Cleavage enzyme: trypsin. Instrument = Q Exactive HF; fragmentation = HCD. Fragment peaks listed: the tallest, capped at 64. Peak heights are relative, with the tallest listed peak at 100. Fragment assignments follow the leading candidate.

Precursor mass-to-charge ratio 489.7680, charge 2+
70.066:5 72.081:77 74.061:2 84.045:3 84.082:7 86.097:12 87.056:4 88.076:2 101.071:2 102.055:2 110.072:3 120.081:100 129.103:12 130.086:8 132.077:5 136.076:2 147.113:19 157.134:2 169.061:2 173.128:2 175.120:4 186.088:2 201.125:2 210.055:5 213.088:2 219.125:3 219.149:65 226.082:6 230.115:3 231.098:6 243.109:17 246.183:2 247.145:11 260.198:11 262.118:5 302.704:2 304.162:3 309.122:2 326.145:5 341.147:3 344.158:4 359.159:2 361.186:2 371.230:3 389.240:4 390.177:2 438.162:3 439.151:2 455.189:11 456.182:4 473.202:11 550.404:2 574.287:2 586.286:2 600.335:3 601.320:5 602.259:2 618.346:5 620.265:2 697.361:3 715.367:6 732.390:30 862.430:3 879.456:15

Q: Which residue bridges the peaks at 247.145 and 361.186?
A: Gap: 114.041 | Match: asparagine (N) | Residue mass: 114.043

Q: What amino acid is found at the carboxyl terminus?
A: It is lysine (K).

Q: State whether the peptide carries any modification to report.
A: None to report.

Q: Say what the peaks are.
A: {"immonium V": 72.081, "immonium T": 74.061, "immonium E-H2O": 84.045, "immonium K-NH3": 84.082, "immonium L/I": 86.097, "immonium N": 87.056, "immonium Q": 101.071, "immonium E": 102.055, "immonium F": 120.081, "y1-H2O": 129.103, "y1-NH3": 130.086, "y1": 147.113, "internal TE-H2O": 213.088, "a2": 219.149, "internal QT": 230.115, "internal TE": 231.098, "internal NQ": 243.109, "b2": 247.145, "y2": 260.198, "internal FN": 262.118, "internal QTE-H2O": 341.147, "b3-NH3": 344.158, "internal QTE": 359.159, "b3": 361.186, "y3-H2O": 371.230, "y3": 389.240, "internal FNQ": 390.177, "internal NQTE": 473.202, "y5-H2O": 600.335, "y5-NH3": 601.320, "y5": 618.346, "y6-NH3": 715.367, "y6": 732.390, "y7-NH3": 862.430, "y7": 879.456}

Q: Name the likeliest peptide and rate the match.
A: VFNQTEIK [0.99]

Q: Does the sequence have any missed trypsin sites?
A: No site was missed.

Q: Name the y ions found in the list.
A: y1, y2, y3, y5, y6 and y7.